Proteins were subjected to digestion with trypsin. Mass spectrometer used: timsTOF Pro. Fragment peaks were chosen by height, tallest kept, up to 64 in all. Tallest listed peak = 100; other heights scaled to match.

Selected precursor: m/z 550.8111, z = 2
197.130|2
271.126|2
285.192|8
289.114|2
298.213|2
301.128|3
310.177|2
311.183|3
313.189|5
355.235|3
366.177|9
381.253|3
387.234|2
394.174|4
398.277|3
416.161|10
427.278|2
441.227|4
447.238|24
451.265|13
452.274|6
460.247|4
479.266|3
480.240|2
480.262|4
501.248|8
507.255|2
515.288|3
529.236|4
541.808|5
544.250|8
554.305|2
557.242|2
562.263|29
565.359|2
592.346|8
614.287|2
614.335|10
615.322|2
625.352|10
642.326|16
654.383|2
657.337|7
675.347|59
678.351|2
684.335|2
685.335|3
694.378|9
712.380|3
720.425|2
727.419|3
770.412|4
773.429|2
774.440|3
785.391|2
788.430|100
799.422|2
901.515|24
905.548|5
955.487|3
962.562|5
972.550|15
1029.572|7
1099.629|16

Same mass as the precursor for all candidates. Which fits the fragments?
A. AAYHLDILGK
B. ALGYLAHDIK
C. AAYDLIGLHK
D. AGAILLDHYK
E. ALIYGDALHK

AGAILLDHYK, option D. Number of matched b and y ions: 2 for A, 2 for B, 2 for C, 12 for D and 3 for E.

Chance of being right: 99%
Annotation:
a4 285.19
internal AIL 298.21
internal HY 301.13
y2 310.18
b4 313.19
internal GAIL 355.24
internal LDH 366.18
y3 447.24
y7 2+ 451.27
y9 2+ 515.29
prec-H2O 2+ 541.81
y4-H2O 544.25
y4 562.26
b7 654.38
y5-H2O 657.34
y5 675.35
y6-H2O 770.41
b8-H2O 773.43
y6 788.43
y7 901.52
y8 972.55
y9 1029.57